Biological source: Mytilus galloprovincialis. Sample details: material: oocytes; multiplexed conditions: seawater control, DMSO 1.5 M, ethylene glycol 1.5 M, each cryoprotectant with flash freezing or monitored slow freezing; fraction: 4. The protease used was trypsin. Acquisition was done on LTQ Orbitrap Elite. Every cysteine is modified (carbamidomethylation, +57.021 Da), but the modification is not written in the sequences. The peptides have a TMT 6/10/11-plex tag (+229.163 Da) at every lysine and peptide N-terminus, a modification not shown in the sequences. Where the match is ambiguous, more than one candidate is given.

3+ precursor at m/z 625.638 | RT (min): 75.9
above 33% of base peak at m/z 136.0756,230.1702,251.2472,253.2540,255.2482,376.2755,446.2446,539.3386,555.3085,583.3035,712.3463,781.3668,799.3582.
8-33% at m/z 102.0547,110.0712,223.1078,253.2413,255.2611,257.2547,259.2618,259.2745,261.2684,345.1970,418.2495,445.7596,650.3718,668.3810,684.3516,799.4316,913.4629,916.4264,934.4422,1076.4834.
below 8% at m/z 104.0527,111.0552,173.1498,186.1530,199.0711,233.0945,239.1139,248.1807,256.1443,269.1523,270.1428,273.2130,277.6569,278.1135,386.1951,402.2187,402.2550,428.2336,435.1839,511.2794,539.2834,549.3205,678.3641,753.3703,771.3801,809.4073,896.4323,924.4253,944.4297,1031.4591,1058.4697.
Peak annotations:
* 102.0547 = Imm-E
* 104.0527 = Imm-M
* 110.0712 = Imm-H
* 136.0756 = Imm-Y
* 230.1702 = tag ion
* 239.1139 = internal TH
* 278.1135 = internal YN
* 345.1970 = b1
* 376.2755 = y1
* 418.2495 = a2
* 428.2336 = b2-H2O
* 446.2446 = b2
* 539.3386 = y2
* 555.3085 = a3
* 583.3035 = b3
* 650.3718 = y3-H2O
* 668.3810 = y3
* 684.3516 = a4
* 712.3463 = b4
* 781.3668 = b5-H2O
* 896.4323 = y5-NH3
* 913.4629 = y5
* 944.4297 = b6-H2O
* 1058.4697 = b7-H2O
* 1076.4834 = b7
Ranked matches:
  DTHESYNMEYK [99%]
Modified residues: only the fixed ones
Monoisotopic mass: 1873.8922 Da
Share of listed intensity explained: 61%
Species: Mytilus galloprovincialis
Neutral mass: 1873.892 Da
Order taken from the database: S5-Y6